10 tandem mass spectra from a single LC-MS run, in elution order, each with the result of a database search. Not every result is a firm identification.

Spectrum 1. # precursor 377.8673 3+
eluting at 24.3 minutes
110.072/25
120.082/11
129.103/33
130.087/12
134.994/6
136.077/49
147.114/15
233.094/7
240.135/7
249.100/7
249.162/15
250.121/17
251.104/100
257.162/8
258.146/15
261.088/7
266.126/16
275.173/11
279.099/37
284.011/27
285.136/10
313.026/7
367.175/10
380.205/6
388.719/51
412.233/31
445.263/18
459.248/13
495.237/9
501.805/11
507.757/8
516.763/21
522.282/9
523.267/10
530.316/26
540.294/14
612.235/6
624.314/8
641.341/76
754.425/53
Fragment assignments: 147.114 -> y1 +K, 275.173 -> y2 +Q, 412.233 -> y3 +H, 540.294 -> y4 +Q, 641.341 -> y5 +T, 754.425 -> y6 +L, 459.248 -> y7(2+) +Y, 516.763 -> y8(2+) +N[Deamidated], 129.103 -> y1-H2O, 130.087 -> y1-NH3, 257.162 -> y2-H2O, 258.146 -> y2-NH3, 522.282 -> y4-H2O, 523.267 -> y4-NH3, 624.314 -> y5-NH3, 507.757 -> y8-H2O(2+), 251.104 -> internal N[Deamidated]Y-CO, 266.126 -> internal QH, 279.099 -> internal N[Deamidated]Y, 367.175 -> internal TQH, 495.237 -> internal TQHQ, 110.072 -> imm(H), 136.077 -> imm(Y)
ID: VN[Deamidated]YLTQHQK (confidence 0.99)

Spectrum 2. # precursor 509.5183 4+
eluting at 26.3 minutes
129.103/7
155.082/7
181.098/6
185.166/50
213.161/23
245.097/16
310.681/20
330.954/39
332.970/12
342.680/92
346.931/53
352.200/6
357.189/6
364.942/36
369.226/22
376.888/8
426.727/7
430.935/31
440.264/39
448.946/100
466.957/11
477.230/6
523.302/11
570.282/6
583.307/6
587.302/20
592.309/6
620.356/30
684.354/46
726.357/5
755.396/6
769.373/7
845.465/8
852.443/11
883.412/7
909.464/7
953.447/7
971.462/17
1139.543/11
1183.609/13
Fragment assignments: 369.226 -> y3 +PPR, 440.264 -> y4 +A, 587.302 -> y5 +M[Oxidation], 684.354 -> y6 +P, 342.680 -> y6(2+), 755.396 -> y7 +A, 852.443 -> y8 +P, 426.727 -> y8(2+), 909.464 -> y9 +G, 213.161 -> b2 +IV, 1183.609 -> b12, 592.309 -> b12(2+), 352.200 -> y3-NH3, 523.302 -> y5-CH4SO, 620.356 -> y6-CH4SO, 310.681 -> y6-CH4SO(2+), 845.465 -> y9-CH4SO, 583.307 -> b12-H2O(2+), 185.166 -> a2, 155.082 -> internal PG, 245.097 -> internal PM[Oxidation], 357.189 -> internal AER
ID: IVAERPGTNSTGPAPM[Oxidation]APPR (confidence 0.90)

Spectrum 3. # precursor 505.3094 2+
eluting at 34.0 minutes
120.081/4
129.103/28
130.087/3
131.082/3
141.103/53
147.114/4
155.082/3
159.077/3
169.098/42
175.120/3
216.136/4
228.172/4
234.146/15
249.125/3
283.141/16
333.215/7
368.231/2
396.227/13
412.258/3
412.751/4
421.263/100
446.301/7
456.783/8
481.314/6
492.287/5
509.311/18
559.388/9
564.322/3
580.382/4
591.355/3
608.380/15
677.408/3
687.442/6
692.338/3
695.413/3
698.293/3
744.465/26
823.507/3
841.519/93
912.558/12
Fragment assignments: 147.114 -> y1 +K, 234.146 -> y2 +S, 333.215 -> y3 +V, 446.301 -> y4 +L, 559.388 -> y5 +L, 687.442 -> y6 +Q, 744.465 -> y7 +G, 841.519 -> y8 +P, 421.263 -> y8(2+), 912.558 -> y9 +A, 456.783 -> y9(2+), 169.098 -> b2 +PA, 564.322 -> b6, 677.408 -> b7 +L, 129.103 -> y1-H2O, 130.087 -> y1-NH3, 216.136 -> y2-H2O, 823.507 -> y8-H2O, 412.258 -> y8-H2O(2+), 412.751 -> y8-NH3(2+), 141.103 -> a2, 155.082 -> internal PG, 283.141 -> internal PGQ, 396.227 -> internal PGQL, 509.311 -> internal PGQLL, 608.380 -> internal PGQLLV
ID: PAPGQLLVSK (confidence 0.99)

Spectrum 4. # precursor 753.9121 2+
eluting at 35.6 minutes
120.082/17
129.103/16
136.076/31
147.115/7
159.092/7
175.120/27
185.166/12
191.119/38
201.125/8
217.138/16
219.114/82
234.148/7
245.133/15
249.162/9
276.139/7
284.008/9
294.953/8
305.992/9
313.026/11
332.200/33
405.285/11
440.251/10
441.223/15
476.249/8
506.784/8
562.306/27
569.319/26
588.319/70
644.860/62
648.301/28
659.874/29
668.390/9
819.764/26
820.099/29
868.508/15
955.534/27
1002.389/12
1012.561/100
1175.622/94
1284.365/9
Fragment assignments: 175.120 -> y1 +R, 441.223 -> y3 +HE, 569.319 -> y4 +K, 668.390 -> y5 +V, 868.508 -> y7 +SL, 955.534 -> y8 +S, 1012.561 -> y9 +G, 506.784 -> y9(2+), 1175.622 -> y10 +Y, 588.319 -> y10(2+), 644.860 -> y11(2+) +I, 219.114 -> b2 +AF, 332.200 -> b3 +I, 191.119 -> a2, 201.125 -> internal SL, 120.082 -> imm(F), 136.076 -> imm(Y)
ID: AFIYGSSLVKHER (confidence 0.99)

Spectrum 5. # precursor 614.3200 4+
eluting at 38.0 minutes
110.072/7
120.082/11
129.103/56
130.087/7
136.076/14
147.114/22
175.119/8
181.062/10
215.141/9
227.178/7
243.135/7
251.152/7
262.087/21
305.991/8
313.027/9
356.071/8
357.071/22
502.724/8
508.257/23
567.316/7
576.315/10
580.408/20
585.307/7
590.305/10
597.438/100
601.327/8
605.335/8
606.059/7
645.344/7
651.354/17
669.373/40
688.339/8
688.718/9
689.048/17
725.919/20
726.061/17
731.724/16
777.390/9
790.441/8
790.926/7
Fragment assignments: 147.114 -> y1 +K, 567.316 -> y4 +EYK, 669.373 -> y11(2+), 725.919 -> y12(2+) +L, 790.441 -> y13(2+) +E, 688.718 -> y17(3+), 731.724 -> y18(3+) +E, 262.087 -> b2 +NM[Oxidation], 502.724 -> b8(2+), 129.103 -> y1-H2O, 130.087 -> y1-NH3, 136.076 -> imm(Y), 689.048 -> y17(3+) isotope
ID: NM[Oxidation]EINKEELLGTKEIEEYKK (confidence 0.90)

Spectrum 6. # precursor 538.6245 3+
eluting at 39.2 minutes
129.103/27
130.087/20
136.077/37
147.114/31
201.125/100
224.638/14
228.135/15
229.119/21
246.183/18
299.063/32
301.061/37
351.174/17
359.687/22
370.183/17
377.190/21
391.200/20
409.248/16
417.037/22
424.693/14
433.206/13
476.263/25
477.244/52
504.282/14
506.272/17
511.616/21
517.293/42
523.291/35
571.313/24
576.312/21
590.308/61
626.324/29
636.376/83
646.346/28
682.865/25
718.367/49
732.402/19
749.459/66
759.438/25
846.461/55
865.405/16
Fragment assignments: 147.114 -> y1 +K, 246.183 -> y2 +V, 409.248 -> y3 +Y, 523.291 -> y4 +N, 636.376 -> y5 +I, 749.459 -> y6 +I, 476.263 -> b4, 590.308 -> b5 +N, 718.367 -> b6 +Q, 359.687 -> b6(2+), 865.405 -> b7 +M[Oxidation], 433.206 -> b7(2+), 129.103 -> y1-H2O, 130.087 -> y1-NH3, 351.174 -> b6-NH3(2+), 424.693 -> b7-NH3(2+), 517.293 -> precursor-CH4SO(3+), 228.135 -> internal IN, 391.200 -> internal INY, 504.282 -> internal IINY, 136.077 -> imm(Y)
ID: GRYVNQM[Oxidation]IINYVK (confidence 0.99)

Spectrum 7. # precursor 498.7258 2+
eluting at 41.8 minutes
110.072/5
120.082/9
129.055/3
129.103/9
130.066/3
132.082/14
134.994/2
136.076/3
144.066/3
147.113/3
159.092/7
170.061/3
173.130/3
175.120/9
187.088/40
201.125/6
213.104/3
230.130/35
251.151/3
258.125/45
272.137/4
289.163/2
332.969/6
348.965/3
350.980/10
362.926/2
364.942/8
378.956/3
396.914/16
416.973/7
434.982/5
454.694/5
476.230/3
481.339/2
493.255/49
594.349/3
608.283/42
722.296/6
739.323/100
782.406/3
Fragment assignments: 175.120 -> y1 +R, 289.163 -> y2 +N, 493.255 -> y4 +GF, 608.283 -> y5 +D, 739.323 -> y6 +M, 258.125 -> b2 +AW, 272.137 -> y2-NH3, 476.230 -> y4-NH3, 722.296 -> y6-NH3, 454.694 -> y7-NH3(2+), 230.130 -> a2, 120.082 -> imm(F), 159.092 -> imm(W)
ID: AWMDGFNR (confidence 0.99)

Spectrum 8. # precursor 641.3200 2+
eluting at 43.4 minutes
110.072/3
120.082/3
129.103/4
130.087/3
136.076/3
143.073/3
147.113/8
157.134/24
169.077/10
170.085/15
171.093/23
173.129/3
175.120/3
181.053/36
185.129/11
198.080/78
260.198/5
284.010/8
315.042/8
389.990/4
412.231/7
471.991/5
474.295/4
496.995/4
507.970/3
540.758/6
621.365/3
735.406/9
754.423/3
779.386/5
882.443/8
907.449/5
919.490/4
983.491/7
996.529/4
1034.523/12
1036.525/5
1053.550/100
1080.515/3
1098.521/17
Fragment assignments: 147.113 -> y1 +K, 412.231 -> y3 +HQ, 754.423 -> y6 +LTQ, 996.529 -> y8 +NQ, 1053.550 -> y9 +G, 129.103 -> y1-H2O, 130.087 -> y1-NH3, 1036.525 -> y9-NH3, 110.072 -> imm(H)
ID: [Acetyl]-WGNQLTQHQK (confidence 0.90)

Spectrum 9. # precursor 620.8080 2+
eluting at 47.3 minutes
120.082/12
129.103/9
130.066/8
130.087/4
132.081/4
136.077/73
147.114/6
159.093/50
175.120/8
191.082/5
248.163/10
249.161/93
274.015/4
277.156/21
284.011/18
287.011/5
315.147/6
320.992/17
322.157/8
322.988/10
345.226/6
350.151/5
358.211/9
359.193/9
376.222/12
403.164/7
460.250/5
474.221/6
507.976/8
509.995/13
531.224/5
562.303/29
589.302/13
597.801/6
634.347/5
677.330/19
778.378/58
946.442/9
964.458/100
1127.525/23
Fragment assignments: 147.114 -> y1 +K, 248.163 -> y2 +T, 376.222 -> y3 +Q, 562.303 -> y4 +W, 677.330 -> y5 +D, 778.378 -> y6 +T, 964.458 -> y7 +W, 1127.525 -> y8 +Y, 277.156 -> b2 +IY, 129.103 -> y1-H2O, 130.087 -> y1-NH3, 358.211 -> y3-H2O, 359.193 -> y3-NH3, 946.442 -> y7-H2O, 474.221 -> y7-NH3(2+), 249.161 -> a2, 315.147 -> internal WQ, 322.157 -> internal YW-CO, 350.151 -> internal YW, 403.164 -> internal WTD, 531.224 -> internal TDWQ, 136.077 -> imm(Y), 159.093 -> imm(W)
ID: IYWTDWQTK (confidence 0.99)

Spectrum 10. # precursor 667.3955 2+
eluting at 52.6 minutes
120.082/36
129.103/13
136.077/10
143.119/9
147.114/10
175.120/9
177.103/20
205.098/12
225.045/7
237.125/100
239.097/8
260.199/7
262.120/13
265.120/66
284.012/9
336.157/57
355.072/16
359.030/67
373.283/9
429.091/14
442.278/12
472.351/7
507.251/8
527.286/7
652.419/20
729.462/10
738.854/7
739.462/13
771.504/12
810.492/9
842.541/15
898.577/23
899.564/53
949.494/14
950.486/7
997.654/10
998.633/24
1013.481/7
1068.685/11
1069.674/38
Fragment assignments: 147.114 -> y1 +K, 260.199 -> y2 +L, 373.283 -> y3 +L, 472.351 -> y4 +V, 729.462 -> y6 +Q[Deamidated]Q, 842.541 -> y7 +I, 899.564 -> y8 +G, 998.633 -> y9 +V, 1069.674 -> y10 +A, 265.120 -> b2 +TY, 336.157 -> b3 +A, 129.103 -> y1-H2O, 237.125 -> a2, 136.077 -> imm(Y)
ID: TYAVGIQ[Deamidated]QVLLK (confidence 0.50) or TYAVGIQQ[Deamidated]VLLK (confidence 0.45)
Positional isomers that this scan does not fully resolve.

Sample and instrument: Sample: Homo sapiens. Digest: trypsin. These are HCD spectra.